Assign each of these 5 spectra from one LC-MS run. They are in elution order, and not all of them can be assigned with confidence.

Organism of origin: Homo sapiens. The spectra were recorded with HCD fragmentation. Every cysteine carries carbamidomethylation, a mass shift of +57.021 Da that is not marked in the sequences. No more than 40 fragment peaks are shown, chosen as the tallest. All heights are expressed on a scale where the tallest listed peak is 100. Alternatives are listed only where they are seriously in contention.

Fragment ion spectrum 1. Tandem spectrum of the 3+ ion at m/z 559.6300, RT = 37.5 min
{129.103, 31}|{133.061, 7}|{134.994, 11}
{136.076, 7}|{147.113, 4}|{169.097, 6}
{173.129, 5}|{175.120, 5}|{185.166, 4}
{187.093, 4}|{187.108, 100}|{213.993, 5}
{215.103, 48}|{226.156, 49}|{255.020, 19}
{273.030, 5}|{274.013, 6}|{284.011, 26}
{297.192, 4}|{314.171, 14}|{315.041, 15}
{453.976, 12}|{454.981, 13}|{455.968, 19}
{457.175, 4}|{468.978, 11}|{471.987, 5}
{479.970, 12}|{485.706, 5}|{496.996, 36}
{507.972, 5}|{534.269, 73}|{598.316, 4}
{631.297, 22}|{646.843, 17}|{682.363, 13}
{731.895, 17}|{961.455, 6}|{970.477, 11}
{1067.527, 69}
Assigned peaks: y1 (147.113), y5 (631.297), y8 (970.477), y9 (1067.527), y9++ (534.269), y10++ (598.316), y11++ (646.843), y12++ (682.363), y13++ (731.895), b2 (215.103), b3 (314.171), y1-H2O (129.103), a2 (187.108), internal AP (169.097), internal PK (226.156), internal APK (297.192)
Sequence: DVVAPKPPIEPEEEK
Conf.: near certain
Monoisotopic mass: 1675.8669 Da; Precursor mass error: +0.8 ppm; Bond coverage: 8 of 14; Protein match: Cytoplasmic dynein 1 intermediate chain 2 (DYNC1I2, Q13409)

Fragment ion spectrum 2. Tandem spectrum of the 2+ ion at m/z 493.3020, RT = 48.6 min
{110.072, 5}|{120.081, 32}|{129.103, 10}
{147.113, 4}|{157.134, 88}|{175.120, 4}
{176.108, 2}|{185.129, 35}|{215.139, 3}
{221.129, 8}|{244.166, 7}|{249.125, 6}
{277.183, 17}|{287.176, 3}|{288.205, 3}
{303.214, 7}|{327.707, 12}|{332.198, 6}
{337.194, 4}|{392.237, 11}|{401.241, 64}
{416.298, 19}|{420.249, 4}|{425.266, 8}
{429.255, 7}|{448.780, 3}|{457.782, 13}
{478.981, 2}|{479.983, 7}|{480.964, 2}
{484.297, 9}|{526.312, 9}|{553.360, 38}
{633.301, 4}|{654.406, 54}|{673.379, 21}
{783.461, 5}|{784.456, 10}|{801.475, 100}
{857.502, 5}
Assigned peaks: y1 (147.113), y2 (303.214), y3 (416.298), y4 (553.360), y4++ (277.183), y5 (654.406), y5++ (327.707), y6 (801.475), y6++ (401.241), y7++ (457.782), b2 (185.129), b3 (332.198), b7++ (420.249), y1-H2O (129.103), y6-H2O (783.461), y6-NH3 (784.456), y6-H2O++ (392.237), y7-H2O++ (448.780), a2 (157.134), precursor-H2O++ (484.297), internal FT-CO (221.129), internal FT (249.125), immonium H (110.072), immonium F (120.081)
Sequence: AIFTHLRK
Conf.: near certain
Monoisotopic mass: 984.5869 Da; Precursor mass error: +2.6 ppm; Bond coverage: 7 of 7; Protein match: Cytoplasmic dynein 1 heavy chain 1 (DYNC1H1, Q14204)

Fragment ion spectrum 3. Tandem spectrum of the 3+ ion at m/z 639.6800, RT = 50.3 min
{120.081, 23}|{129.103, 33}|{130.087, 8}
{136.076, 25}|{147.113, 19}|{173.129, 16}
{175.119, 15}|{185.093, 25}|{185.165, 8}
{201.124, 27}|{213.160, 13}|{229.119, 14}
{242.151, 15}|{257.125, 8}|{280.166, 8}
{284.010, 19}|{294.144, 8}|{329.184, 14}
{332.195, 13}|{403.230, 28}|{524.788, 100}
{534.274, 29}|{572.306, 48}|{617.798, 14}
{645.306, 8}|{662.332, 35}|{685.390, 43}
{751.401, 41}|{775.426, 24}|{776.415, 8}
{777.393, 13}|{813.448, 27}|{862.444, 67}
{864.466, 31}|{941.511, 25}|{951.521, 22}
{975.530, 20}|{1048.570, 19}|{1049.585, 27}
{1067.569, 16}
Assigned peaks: y1 (147.113), y3 (332.195), y4 (403.230), y5 (534.274), y6 (662.332), y7 (775.426), y8 (862.444), y9 (975.530), b5 (572.306), b6 (685.390), b7 (813.448), b8 (941.511), y1-H2O (129.103), y1-NH3 (130.087), y2-NH3 (201.124), y6-NH3 (645.306), internal VL-CO (185.165), internal VL (213.160), internal LQ (242.151), internal QQ (257.125), internal QLS (329.184)
Sequence: KQTDVLQQLSIQMANAK with an M+1 precursor
Conf.: very likely
Monoisotopic mass: 1915.0197 Da; Bond coverage: 11 of 16; Protein match: Cytoplasmic dynein 1 heavy chain 1 (DYNC1H1, Q14204)

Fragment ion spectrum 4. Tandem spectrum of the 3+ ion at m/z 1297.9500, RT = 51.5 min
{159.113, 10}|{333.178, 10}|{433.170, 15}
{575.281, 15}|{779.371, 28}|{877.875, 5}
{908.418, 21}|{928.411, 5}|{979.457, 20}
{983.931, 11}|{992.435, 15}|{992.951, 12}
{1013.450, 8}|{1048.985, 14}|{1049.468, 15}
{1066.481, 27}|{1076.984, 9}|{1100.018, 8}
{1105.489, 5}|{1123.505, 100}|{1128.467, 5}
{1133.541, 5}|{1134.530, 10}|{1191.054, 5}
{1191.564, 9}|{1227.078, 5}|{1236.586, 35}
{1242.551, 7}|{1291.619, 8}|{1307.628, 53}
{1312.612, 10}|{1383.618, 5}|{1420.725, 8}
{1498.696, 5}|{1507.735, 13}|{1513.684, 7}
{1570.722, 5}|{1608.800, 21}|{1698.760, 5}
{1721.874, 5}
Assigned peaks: y3 (333.178), y5 (575.281), y7 (779.371), y8 (908.418), y9 (979.457), y10 (1066.481), y11 (1123.505), y12 (1236.586), y13 (1307.628), y14 (1420.725), y15 (1507.735), y16 (1608.800), y17 (1721.874), b15 (1498.696), b17 (1698.760), y10-NH3 (1049.468), y11-H2O (1105.489), b21-NH3++ (1076.984), b24-H2O++ (1227.078), a2 (159.113), precursor-H2O+++ (1291.619), internal PGYD (433.170)
Sequence: SVPGYDASGHVEDLAAEQNTQITSIAIGSAEGFNQADK with an M+1 precursor
Conf.: toss-up
Could also be: SVPGYDASGHVEDLAAEQN(deam)TQITSIAIGSAEGFNQADK (long shot); SVPGYDASGHVEDLAAEQ(deam)NTQITSIAIGSAEGFNQADK (long shot); SVPGYDASGHVEDLAAEQNTQ(deam)ITSIAIGSAEGFNQADK (long shot)
Protein match: Cytoplasmic dynein 1 heavy chain 1 (DYNC1H1, Q14204)

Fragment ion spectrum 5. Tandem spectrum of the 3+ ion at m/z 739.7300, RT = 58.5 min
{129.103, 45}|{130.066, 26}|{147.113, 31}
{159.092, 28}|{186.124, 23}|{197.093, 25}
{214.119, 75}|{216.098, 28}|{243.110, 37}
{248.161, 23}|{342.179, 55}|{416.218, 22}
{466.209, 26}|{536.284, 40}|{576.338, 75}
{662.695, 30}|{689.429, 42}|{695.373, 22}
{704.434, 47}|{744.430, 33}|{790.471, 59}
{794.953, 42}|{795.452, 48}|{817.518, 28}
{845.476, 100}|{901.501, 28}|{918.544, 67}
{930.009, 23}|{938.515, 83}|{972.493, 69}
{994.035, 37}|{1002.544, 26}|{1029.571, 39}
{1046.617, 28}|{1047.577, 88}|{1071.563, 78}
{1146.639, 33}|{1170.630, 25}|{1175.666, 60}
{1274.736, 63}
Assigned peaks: none made
Sequence: unknown